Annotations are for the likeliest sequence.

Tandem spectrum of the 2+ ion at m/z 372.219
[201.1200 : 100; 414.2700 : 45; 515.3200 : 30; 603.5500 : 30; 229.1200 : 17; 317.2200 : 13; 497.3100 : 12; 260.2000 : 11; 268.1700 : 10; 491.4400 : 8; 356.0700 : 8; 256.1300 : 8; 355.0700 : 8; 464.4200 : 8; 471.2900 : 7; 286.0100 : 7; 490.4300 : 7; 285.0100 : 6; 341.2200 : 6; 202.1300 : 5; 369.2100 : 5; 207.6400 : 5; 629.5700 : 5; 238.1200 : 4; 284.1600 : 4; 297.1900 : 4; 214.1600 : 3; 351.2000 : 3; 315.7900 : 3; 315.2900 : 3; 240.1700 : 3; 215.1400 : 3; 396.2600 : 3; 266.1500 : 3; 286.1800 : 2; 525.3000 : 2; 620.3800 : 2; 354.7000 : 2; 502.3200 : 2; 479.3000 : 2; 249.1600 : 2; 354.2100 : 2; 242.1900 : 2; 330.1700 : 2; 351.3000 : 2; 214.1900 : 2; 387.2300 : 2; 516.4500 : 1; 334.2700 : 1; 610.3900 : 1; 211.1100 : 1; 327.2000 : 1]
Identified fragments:
260.2000 y2
317.2200 y3
414.2700 y4
207.6400 y4^2
515.3200 y5
229.1200 b2
330.1700 b3
242.1900 y2-18
396.2600 y4-18
497.3100 y5-18
249.1600 y5-18^2
610.3900 y6-18
211.1100 b2-18
201.1200 a2
215.1400 internal-LT
238.1200 internal-TPG-18
256.1300 internal-TPG
Proposed peptide: DLTPGLK
Match probability: 85%
Chemical formula: C33H58N8O11 | Calculated monoisotopic mass: 742.4225 Da | Intensity explained: 60% | Measured neutral mass: 742.423 Da

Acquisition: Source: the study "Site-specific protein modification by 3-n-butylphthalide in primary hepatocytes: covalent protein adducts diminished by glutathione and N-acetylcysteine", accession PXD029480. This sample is of Rattus norvegicus origin. Cleavage enzyme: trypsin. Recorded on Q Exactive HF-X.